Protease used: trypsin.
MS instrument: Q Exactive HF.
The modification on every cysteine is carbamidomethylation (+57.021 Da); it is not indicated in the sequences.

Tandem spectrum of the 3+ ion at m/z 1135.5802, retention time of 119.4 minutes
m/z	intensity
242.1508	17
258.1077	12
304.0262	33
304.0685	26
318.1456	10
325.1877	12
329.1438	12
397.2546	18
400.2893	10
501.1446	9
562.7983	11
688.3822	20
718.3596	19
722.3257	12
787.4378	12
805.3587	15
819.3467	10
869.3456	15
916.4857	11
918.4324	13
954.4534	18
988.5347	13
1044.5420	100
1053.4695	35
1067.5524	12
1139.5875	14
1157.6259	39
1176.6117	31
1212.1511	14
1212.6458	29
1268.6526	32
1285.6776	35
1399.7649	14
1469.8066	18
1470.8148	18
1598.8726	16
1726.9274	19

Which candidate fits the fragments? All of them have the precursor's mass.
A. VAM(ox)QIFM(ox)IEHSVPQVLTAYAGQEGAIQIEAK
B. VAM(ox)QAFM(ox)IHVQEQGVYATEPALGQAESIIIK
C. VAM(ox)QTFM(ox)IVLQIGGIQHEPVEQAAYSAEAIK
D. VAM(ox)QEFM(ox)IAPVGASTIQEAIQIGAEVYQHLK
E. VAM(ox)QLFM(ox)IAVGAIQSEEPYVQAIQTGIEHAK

It is D, VAM(ox)QEFM(ox)IAPVGASTIQEAIQIGAEVYQHLK.

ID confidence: 99%
Annotated peaks: 242.15 -> internal IQ | 258.11 -> internal QE | 318.15 -> b3+ | 325.19 -> internal APVG | 329.14 -> internal QEA | 397.25 -> y3+ | 688.38 -> y5+ | 722.33 -> b6+ | 787.44 -> y6+ | 869.35 -> b7+ | 916.49 -> y7+ | 918.43 -> b8-CH4SO+ | 1044.54 -> y9+ | 1053.47 -> b9+ | 1157.63 -> y10+ | 1176.61 -> y22++ | 1212.15 -> y23++ | 1212.65 -> y23++ isotope | 1268.65 -> y11-NH3+ | 1285.68 -> y11+ | 1469.81 -> y13+ | 1470.81 -> y13+ isotope | 1598.87 -> y14+ | 1726.93 -> y15+